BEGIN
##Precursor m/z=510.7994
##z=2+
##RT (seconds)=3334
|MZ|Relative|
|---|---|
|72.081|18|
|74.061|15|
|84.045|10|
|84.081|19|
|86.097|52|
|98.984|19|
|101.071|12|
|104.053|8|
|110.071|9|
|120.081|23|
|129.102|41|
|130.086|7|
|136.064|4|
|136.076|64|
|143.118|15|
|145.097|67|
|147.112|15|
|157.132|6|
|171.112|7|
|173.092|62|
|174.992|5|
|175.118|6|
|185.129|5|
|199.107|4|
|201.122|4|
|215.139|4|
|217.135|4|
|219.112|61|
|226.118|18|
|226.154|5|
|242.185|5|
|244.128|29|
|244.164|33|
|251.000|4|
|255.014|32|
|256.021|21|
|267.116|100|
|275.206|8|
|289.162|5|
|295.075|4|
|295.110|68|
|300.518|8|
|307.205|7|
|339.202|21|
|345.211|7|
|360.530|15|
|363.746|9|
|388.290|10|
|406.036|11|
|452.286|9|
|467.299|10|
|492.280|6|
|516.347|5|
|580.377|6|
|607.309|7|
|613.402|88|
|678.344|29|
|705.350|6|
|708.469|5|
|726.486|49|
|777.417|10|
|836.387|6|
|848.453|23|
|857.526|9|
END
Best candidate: YMLPQLKK (confident)
PTMs: none
Formula: C48H81N11O11S
Monoisotopic mass: 1019.5838 Da
Precursor error: +0.5 ppm
Cleavages seen: 7 of 7
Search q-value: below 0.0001
Measured neutral mass: 1019.584 Da
Annotated peaks: 84.045 imm. Q-NH3 | 84.081 imm. K-NH3 | 86.097 imm. L/I | 101.071 imm. Q | 104.053 imm. M | 129.102 y1-H2O | 130.086 y1-NH3 | 136.076 imm. Y | 147.112 y1 | 267.116 a2 | 275.206 y2 | 295.110 b2 | 307.205 y5(2+) | 339.202 int LPQ | 363.746 y6(2+) | 388.290 y3 | 452.286 int LPQL | 467.299 int PQLK | 516.347 y4 | 613.402 y5 | 726.486 y6 | 857.526 y7

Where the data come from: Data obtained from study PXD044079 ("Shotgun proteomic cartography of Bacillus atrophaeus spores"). The sample derives from Bacillus atrophaeus ATCC 9372. Conditions of this sample: strain: ATCC 9372; material: spores; extract: SDS-PAGE single band, trypsin digest. For digestion, trypsin was used. The experiment used Q Exactive HF as its mass spectrometer.